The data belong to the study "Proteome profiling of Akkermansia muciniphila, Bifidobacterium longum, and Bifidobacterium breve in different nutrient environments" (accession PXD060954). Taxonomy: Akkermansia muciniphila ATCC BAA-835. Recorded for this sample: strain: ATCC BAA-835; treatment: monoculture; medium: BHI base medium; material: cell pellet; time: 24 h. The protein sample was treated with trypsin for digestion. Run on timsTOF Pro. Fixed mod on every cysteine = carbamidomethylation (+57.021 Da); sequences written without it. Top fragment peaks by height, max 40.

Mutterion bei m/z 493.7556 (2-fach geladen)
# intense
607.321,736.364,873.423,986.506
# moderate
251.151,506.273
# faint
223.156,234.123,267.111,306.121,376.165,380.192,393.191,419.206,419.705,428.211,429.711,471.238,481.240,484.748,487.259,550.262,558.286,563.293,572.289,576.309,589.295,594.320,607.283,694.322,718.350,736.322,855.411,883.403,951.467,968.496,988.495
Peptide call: LHETLSMR
Probability correct: 99%
Formula: C41H71N13O13S; Calculated mass: 985.5015 Da; Cleavages seen: 5 of 7; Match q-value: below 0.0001; Protein match: Tetratricopeptide repeat protein (Amuc_0965, B2UQR2); Residues: 108-115; Order not shown by the fragments: S6-R8
Fragment matches: 736.364 y6, 873.423 y7, 986.506 p, 607.321 y5, 251.151 b2, 506.273 y4, 718.350 y6-H2O, 380.192 b3, 393.191 y3, 267.111 internal-HE, 223.156 a2, 484.748 p-H2O²⁺, 376.165 y3-NH3, 855.411 y7-H2O, 576.309 b5-H2O, 594.320 b5, 481.240 b4, 428.211 y7-H2O²⁺